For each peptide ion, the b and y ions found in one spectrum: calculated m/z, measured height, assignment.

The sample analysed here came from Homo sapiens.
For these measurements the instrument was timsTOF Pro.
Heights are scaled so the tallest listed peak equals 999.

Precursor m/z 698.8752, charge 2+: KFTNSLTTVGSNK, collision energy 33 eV
(348.188,616)[y3] (377.218,684)[b3] (405.209,862)[y4] (504.278,712)[y5]
(578.293,315)[b5] (605.325,547)[y6] (691.377,630)[b6] (706.373,287)[y7]
(792.425,547)[b7] (893.473,287)[b8] (906.489,506)[y9] (992.541,274)[b9]
(1020.532,150)[y10] (1049.563,123)[b10] (1121.580,534)[y11] (1136.595,630)[b11]
(1250.638,246)[b12] (1268.648,999)[y12]

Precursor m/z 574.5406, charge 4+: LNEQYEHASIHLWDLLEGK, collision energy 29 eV
(333.177,608)[y3] (446.261,195)[y4] (559.345,456)[y5] (655.859,673)[y11++]
(661.810,956)[b11++] (674.372,565)[y6] (860.451,999)[y7] (868.905,999)[b14++]
(905.960,456)[y15++] (969.989,456)[y16++] (973.535,934)[y8] (1072.469,391)[b9]
(1110.594,195)[y9]

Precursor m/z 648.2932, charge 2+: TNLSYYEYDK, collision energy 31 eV
(329.182,869)[b3] (425.203,753)[y3] (579.277,584)[b5] (717.309,324)[y5]
(880.372,272)[y6] (967.404,999)[y7] (1080.488,843)[y8]

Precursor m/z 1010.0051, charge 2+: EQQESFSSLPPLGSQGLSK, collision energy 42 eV
(619.341,149)[y6] (676.362,999)[y7] (886.499,298)[y9] (983.552,701)[y10]
(1036.458,641)[b9] (1633.843,328)[y16]

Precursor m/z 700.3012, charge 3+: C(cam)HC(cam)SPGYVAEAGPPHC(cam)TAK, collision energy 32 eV
(405.700,729)[y7++] (431.652,369)[b7++] (469.729,303)[y9++] (516.705,532)[b9++]
(534.251,188)[y10++] (581.226,147)[b10++] (645.255,999)[b12++] (699.234,172)[b6]
(700.835,377)[y13++] (862.297,172)[b7] (867.414,164)[y8] (938.451,172)[y9]
(1067.494,262)[y10] (1138.531,74)[y11]

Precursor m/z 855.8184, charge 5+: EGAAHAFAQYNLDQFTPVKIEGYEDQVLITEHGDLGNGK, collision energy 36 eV
(399.199,533)[y8++] (463.720,999)[y9++] (466.204,100)[b5] (488.283,278)[y5]
(537.242,488)[b6] (580.760,500)[b11++] (627.328,733)[y12++] (637.302,699)[b12++]
(660.331,266)[y7] (684.310,278)[b7] (694.815,455)[b13++] (755.347,255)[b8]
(758.844,222)[b14++] (797.390,522)[y8] (798.405,244)[y15++] (862.926,211)[y16++]
(883.406,466)[b9] (972.969,699)[y18++] (1027.480,455)[y10] (1037.490,111)[y19++]
(1046.469,255)[b10] (1160.512,322)[b11] (1166.074,266)[b21++] (1253.648,366)[y12]
(1256.140,233)[y23++] (1273.596,122)[b12] (1306.664,422)[y24++] (1388.623,500)[b13]
(1516.682,278)[b14] (1558.283,122)[y28++]

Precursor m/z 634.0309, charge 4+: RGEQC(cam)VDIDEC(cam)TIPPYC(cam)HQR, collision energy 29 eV
(471.231,823)[b4] (479.222,615)[y7++] (479.724,472)[b8++] (537.238,417)[b9++]
(600.267,252)[y4] (631.262,428)[b5] (666.303,736)[y10++] (845.357,680)[b7]
(860.383,406)[y6] (902.393,999)[y14++] (957.436,626)[y7] (958.441,252)[b8]
(1073.468,110)[b9] (1202.511,318)[b10] (1463.589,538)[b12]

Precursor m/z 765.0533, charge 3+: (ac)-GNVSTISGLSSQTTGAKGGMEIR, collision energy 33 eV
(313.151,999)[b3] (400.183,761)[b4] (896.965,761)[y18++] (938.957,587)[b20++]
(947.489,714)[y19++] (991.005,650)[y20++] (1003.478,396)[b21++] (1097.560,729)[y22++]

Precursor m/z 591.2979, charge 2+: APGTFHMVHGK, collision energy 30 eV
(341.193,129)[y3] (440.262,353)[y4] (474.235,423)[b5] (571.302,212)[y5]
(611.294,106)[b6] (708.361,999)[y6] (742.334,247)[b7] (855.429,388)[y7]
(956.477,611)[y8] (978.461,106)[b9] (1013.499,564)[y9] (1035.483,435)[b10]
(1110.551,306)[y10]

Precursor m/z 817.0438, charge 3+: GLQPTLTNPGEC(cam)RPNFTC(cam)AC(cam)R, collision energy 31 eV
(299.171,352)[b3] (591.269,219)[y9++] (610.356,295)[b6] (711.404,628)[b7]
(812.843,904)[y13++] (818.399,476)[b15++] (1027.454,771)[y17++] (1075.980,999)[y18++]

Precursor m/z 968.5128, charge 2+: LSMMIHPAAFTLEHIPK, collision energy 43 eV
(623.351,999)[y5] (713.347,735)[b6] (1442.717,396)[b13] (1579.776,170)[b14]
(1604.862,396)[y14] (1692.860,452)[b15]